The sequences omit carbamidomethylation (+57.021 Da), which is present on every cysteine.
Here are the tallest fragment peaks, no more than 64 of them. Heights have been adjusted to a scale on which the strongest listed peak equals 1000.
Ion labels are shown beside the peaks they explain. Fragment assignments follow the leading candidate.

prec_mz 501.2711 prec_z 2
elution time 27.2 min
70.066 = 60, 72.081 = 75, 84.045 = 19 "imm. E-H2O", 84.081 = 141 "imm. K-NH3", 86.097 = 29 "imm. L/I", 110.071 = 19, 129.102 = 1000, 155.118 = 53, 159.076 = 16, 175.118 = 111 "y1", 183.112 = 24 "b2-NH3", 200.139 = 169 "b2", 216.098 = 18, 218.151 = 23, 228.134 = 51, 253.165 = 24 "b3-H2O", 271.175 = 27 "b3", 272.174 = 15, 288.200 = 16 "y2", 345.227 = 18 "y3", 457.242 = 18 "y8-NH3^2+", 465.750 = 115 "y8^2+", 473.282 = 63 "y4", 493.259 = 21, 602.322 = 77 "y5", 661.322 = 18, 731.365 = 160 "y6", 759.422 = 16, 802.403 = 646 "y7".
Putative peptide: AKAEEQGLR 99%
Mods: none | Explained intensity: 54% | Bonds covered: 8 of 8 | Taxon: Amycolatopsis mediterranei | Measured neutral mass: 1000.528 Da | Order taken from the database: none

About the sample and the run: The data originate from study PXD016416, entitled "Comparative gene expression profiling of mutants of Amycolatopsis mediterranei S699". Species: Amycolatopsis mediterranei S699. Sample conditions: material: cells. Protease for the digest: trypsin. Analysis was carried out on Q Exactive.